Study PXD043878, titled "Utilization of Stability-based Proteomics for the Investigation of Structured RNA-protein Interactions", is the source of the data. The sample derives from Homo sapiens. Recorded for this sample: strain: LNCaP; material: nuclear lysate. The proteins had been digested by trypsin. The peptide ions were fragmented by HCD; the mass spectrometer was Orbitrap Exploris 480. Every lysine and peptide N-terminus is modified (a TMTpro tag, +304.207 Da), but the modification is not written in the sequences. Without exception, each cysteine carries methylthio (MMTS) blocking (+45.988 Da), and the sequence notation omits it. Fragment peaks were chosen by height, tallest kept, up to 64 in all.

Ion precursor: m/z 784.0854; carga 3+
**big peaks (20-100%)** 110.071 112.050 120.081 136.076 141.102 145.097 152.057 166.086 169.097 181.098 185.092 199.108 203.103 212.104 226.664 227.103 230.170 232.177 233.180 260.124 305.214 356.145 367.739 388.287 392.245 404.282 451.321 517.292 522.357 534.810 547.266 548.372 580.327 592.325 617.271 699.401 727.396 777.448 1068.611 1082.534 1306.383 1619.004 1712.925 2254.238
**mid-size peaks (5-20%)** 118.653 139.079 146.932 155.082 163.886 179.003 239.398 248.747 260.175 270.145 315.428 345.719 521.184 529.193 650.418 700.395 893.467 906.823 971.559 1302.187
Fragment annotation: 451.321: y1 | 522.357: y2 | 650.418: y3 | 971.559: y6 | 1068.611: y7 | 534.810: y7++ | 392.245: b1 | 580.327: b3 | 727.396: b4 | 1082.534: b7 | 699.401: a4 | 356.145: internal PEE | 547.266: internal PPSHQ | 110.071: immonium H | 120.081: immonium F | 305.214: cleaved tag
Putative IDs:
1. SSTFPEELSPPSHQAK | 99%
Formula: C92[13C]14H166N22[15N]4O33
Precursor error: -5.0 ppm
Matched intensity: 37%
Cleavages seen: 9 of 15
Neutral mass: 2349.234 Da
Residues the ladder does not order: S2-T3, P5-E7, L8-S9, P11-H13